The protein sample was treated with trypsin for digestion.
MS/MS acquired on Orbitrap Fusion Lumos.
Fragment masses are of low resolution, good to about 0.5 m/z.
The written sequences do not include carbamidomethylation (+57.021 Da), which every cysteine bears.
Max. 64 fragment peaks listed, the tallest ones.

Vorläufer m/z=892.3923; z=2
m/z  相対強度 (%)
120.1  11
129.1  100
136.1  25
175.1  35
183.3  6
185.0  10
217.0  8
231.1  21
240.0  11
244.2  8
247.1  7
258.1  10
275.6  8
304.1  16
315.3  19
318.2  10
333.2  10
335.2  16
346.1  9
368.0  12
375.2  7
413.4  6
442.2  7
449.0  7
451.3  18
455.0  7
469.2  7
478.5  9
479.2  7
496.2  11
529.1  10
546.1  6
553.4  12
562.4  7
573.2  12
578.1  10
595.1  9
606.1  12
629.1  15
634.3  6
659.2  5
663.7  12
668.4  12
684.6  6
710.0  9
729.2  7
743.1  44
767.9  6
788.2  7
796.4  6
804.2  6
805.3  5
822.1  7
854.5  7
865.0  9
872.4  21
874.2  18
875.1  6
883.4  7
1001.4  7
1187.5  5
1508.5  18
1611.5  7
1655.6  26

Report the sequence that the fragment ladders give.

For the precursor at m/z 892.3923 in charge state 2+, the neutral mass is 1782.770 Da.

y series, reading in from the C-terminus, initial value water plus a proton (19.018):
y1 175.1: +156.1 = R
y2 335.2: +160.1 = C(+57.02)
y4 629.1: +293.9 = maybe F + F, or F + M(+15.99), or M + Y, or M(+15.99) + M(+15.99); order not shown
y5 743.1: +114.0 = N
y6 872.4: +129.3 = E
y7 1001.4: +129.0 = E
y? 1187.5: +186.1 = maybe W, or A + D, or E + G, or S + V; order not shown
y? 1508.5: +321.0 = unidentified residues
y? 1655.6: +147.1 = F
From the final y ion to the whole peptide (MH+): 128.2 = K/Q

b ladder, starting at 1.007 for a proton, read from the N-terminus:
b? 333.2: +332.2 = unidentified residues
b? 496.2: +163.0 = Y

The complement of y 1508.5 lies 56.9 from b 333.2: G
The complement of y 1187.5 lies 101.1 from b 496.2: T

Combined: (K/Q)FGYT[gap 186.1]EEN[gap 293.9]CR. These steps give only the mass of each gap.

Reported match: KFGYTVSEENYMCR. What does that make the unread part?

186.1 = VS (calculated 186.100)
293.9 = YM (calculated 294.104)
The peptide's calculated mass is 1782.771 Da.

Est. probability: 0.99
Annotated peaks: Imm-F at 120.1; Imm-Y at 136.1; y1 at 175.1; b2-H2O at 258.1; b3-H2O at 315.3; y2-NH3 at 318.2; b3 at 333.2; y2 at 335.2; b4-NH3 at 479.2; b4 at 496.2; b10++ at 578.1; y4 at 629.1; a6 at 668.4; y5 at 743.1; y6 at 872.4; parent-H2O++ at 883.4; y7 at 1001.4; y9 at 1187.5; y12 at 1508.5; y13 at 1655.6